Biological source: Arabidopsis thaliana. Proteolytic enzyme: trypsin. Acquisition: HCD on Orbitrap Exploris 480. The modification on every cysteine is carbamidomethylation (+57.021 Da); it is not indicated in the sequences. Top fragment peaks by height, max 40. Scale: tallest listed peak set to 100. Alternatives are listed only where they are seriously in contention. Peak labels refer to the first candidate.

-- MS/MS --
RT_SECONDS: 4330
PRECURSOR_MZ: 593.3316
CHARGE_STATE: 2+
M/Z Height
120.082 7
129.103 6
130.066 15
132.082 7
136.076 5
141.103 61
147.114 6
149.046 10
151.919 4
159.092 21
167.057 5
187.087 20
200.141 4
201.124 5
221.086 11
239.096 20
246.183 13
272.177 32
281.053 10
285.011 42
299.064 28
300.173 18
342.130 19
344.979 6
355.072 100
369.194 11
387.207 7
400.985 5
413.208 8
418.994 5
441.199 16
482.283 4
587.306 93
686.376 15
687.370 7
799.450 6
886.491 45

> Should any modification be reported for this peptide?
None.

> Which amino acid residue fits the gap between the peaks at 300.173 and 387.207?
The distance between the peaks is 87.034, which fits the residue mass of serine (S), 87.032.

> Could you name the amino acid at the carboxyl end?
K (lysine).

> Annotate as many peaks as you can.
- y1-H2O, 129.103
- y1, 147.114
- Imm-W, 159.092
- y2, 246.183
- a2, 272.177
- b2, 300.173
- internal-PED, 342.130
- b3-H2O, 369.194
- b3, 387.207
- internal-VPED, 441.199
- b4-H2O, 482.283
- y5, 587.306
- y6, 686.376
- y7, 799.450
- y8, 886.491

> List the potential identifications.
LWSLVPEDVK (0.99)

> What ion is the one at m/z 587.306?
The annotation at m/z 587.306 is y5, which stands for the last 5 residues (PEDVK), charge 1+.

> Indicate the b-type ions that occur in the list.
b2 and b3.